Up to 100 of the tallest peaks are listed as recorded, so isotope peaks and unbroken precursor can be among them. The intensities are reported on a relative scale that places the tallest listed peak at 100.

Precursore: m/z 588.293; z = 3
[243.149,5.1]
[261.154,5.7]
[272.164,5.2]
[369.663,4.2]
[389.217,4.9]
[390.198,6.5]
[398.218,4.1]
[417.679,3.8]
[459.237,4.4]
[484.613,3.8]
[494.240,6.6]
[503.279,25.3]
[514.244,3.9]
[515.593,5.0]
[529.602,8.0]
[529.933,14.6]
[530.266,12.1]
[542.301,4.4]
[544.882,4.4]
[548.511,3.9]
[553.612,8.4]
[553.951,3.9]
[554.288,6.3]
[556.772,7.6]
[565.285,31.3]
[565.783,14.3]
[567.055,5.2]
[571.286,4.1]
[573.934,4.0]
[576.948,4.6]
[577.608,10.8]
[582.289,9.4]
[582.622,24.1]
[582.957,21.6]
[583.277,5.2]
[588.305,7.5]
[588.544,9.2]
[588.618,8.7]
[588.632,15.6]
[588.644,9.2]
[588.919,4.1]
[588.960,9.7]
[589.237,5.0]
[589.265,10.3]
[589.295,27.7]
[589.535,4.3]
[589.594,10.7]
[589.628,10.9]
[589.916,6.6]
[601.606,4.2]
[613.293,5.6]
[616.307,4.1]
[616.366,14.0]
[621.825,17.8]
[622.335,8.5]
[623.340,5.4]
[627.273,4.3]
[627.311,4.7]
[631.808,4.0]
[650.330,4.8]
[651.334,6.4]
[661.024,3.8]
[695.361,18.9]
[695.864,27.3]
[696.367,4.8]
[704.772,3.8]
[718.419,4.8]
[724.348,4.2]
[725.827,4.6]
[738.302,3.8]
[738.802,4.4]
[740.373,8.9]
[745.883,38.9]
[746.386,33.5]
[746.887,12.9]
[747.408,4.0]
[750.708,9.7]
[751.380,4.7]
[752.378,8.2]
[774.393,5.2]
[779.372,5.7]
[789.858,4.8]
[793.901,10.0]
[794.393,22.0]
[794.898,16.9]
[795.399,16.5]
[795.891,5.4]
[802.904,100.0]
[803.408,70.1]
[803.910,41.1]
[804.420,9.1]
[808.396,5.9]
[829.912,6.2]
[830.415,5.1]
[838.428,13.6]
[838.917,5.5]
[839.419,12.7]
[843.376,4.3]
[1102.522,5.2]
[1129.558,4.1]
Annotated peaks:
mz,ion
261.15,y2 +NK
390.20,y3 +E
503.28,y4 +L
616.37,y5 +L
1129.56,y9
565.29,y9^2
621.83,y10^2 +I
695.36,y11^2 +F
745.88,y12^2 +T
802.90,y13^2 +N
838.43,y14^2 +A
556.77,y9-NH3^2
793.90,y13-H2O^2
794.39,y13-NH3^2
829.91,y14-NH3^2
616.31,b6-H2O
582.29,p-H2O^3
582.62,p-NH3^3
398.22,int FIH
565.78,y9^2 iso1
582.96,p-NH3^3 iso1
695.86,y11^2 iso1
696.37,y11^2 iso2
746.39,y12^2 iso1
746.89,y12^2 iso2
794.90,y13-NH3^2 iso1
795.40,y13-NH3^2 iso2
803.41,y13^2 iso1
803.91,y13^2 iso2
830.42,y14-NH3^2 iso1
Interpretation: SANTFIHDNFLLENK
Match confidence: firm
PTMs: none; Calculated monoisotopic mass: 1761.8686 Da; Matched intensity: 58%; Cleavages seen: 10 of 14; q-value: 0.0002; Precursor neutral mass: 1761.857 Da; Residues the ladder does not order: H7-F10, N14-K15

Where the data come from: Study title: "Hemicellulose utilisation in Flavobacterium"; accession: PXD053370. The sample under study is from Flavobacterium sp. F52. Sample details: strain: DSM2064 (UW101); material: whole cells; medium: minimal A medium with xyloglucan. The digest was prepared with trypsin. Acquired on Orbitrap Fusion.